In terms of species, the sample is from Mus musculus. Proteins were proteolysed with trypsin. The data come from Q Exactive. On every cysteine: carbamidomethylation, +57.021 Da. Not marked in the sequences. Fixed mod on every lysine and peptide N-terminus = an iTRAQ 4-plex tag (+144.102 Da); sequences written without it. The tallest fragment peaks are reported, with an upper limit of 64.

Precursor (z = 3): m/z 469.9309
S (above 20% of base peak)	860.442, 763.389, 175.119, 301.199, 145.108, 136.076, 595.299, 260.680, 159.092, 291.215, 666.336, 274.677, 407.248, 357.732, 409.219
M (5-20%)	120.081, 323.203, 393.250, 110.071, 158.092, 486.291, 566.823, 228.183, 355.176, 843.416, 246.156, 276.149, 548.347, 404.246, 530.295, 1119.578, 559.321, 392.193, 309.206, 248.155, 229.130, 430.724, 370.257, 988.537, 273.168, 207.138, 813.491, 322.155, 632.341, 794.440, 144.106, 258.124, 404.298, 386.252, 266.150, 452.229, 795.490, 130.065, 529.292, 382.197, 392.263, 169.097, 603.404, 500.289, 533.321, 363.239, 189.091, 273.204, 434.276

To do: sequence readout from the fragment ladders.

The uncharged mass of the precursor at m/z 469.9309 (3+) is 1406.771 Da.

y ions, from the C-terminus, starting at water plus a proton (19.018):
y1 175.119: +156.101 = R
y2 246.156: +71.037 = A
y3 409.219: +163.063 = Y
y4 595.299: +186.080 = W
y5 666.336: +71.037 = A
y6 763.389: +97.053 = P
y7 860.442: +97.053 = P
Whole peptide (MH+) minus the last y ion: 547.34 = a gap that could be K(+144.10) + M, after taking off the terminal +144.10

For the b series, read from the N-terminus and start from a proton (1.007):
b1 276.149: +275.142 = M with the terminal +144.10
b2 548.347: +272.198 = K(+144.10)
b? 813.491: +265.144 = a stretch of undetermined residues

Match = MKPPAWYAR, mass (calc.) = 1406.774 Da.

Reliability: 99%
Matched peaks: y7 = 860.442, y6 = 763.389, y1 = 175.119, tag ion = 145.108, Imm-Y = 136.076, y4 = 595.299, Imm-W = 159.092, y5 = 666.336, b2^2 = 274.677, b5^2 = 407.248, y3 = 409.219, b3^2 = 323.203, y1-NH3 = 158.092, y8^2 = 566.823, PAW internal = 355.176, y7-NH3 = 843.416, y2 = 246.156, b1 = 276.149, b2 = 548.347, y3-NH3 = 392.193, a1 = 248.155, y2-NH3 = 229.130, y7^2 = 430.724, KP internal = 370.257, b5 = 813.491, AW internal = 258.124, PPA internal = 266.150, PPAW internal = 452.229, y6^2 = 382.197, PA internal = 169.097, b6^2 = 500.289